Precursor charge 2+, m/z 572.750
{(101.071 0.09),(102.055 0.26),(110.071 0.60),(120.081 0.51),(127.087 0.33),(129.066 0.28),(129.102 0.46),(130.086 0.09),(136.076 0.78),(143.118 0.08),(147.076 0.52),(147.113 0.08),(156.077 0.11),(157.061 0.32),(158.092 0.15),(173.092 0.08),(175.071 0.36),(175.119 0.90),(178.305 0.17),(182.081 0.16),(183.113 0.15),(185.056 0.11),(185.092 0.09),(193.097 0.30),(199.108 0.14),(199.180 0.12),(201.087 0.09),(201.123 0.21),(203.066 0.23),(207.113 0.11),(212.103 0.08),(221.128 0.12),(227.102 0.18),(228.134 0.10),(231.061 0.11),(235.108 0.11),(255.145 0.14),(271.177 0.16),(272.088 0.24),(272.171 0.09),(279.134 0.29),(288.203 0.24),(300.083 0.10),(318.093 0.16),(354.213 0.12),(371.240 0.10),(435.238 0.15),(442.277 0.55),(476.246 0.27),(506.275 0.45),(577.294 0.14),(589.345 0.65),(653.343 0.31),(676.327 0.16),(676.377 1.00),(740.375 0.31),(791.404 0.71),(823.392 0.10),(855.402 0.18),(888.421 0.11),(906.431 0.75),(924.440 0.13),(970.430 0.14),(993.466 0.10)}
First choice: SSDDSFAM(+15.99)IR
How sure: 0.99
Modifications: oxidation on M8; Elemental formula: C46H73N13O19S; Calculated mass: 1143.4866 Da; Intensity explained: 55%; Protein match: 3-oxoacid CoA-transferase (O3P69_010005, A0AAW0SNW3); Order not fixed by the main ion series: none
Identified fragments: imm F 120.08, a2 147.08, b2-H2O 157.06, y1-NH3 158.09, b2 175.07, y1 175.12, y2-NH3 271.18, b3-H2O 272.09, y2 288.20, int(SDD-H2O) 300.08, int(SDD) 318.09, y3-CH4SO 371.24, y3 435.24, y4-CH4SO 442.28, y4 506.28, y5-CH4SO 589.35, y5 653.34, y6-CH4SO 676.38, y6 740.38, y7-CH4SO 791.40, y7 855.40, y8-CH4SO 906.43, y8 970.43, y9-CH4SO 993.47

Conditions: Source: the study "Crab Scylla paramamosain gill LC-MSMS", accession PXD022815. The sample material stems from Scylla paramamosain. The proteins had been digested by trypsin. For these measurements the instrument was Orbitrap Fusion Lumos and fragmentation was done by HCD.